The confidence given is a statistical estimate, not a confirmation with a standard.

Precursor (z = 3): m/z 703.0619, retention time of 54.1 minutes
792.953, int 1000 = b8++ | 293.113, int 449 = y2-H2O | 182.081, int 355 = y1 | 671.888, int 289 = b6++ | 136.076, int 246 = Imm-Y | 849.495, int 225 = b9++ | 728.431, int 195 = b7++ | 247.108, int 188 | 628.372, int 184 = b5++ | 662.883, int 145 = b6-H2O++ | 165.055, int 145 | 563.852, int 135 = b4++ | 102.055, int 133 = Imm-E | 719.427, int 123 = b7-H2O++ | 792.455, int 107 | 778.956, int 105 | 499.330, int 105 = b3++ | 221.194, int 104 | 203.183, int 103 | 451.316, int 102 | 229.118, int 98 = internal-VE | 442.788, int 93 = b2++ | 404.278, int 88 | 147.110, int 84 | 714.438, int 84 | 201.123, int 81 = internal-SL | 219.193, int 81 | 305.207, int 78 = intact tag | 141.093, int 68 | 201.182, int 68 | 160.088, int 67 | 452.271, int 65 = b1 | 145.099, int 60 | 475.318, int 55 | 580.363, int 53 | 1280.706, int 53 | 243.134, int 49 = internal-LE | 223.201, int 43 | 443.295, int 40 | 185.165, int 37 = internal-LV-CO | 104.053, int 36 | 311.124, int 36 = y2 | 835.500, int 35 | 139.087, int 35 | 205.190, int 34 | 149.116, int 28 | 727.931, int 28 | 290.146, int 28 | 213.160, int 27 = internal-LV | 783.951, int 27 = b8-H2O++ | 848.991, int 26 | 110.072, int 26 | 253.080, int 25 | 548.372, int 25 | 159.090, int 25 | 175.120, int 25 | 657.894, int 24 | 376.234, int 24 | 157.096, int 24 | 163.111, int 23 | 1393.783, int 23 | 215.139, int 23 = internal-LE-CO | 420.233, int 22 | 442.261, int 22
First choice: [iTRAQ8plex]-FK[iTRAQ8plex]LEESLELVEY
How sure: 99%
Modifications: an iTRAQ 8-plex tag on the N-terminus and an iTRAQ 8-plex tag on K2; Monoisotopic mass: 2106.1710 Da; Share of listed intensity explained: 65%; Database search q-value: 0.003; Peptide ends: one end was not made by the enzyme

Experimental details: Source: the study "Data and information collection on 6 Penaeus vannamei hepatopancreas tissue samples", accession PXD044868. Organism(s): Penaeus vannamei. The sample: material: hepatopancreas; treatment: white spot syndrome virus infection; time: 12 h post infection. Protease used: trypsin. Acquisition was done on Q Exactive HF.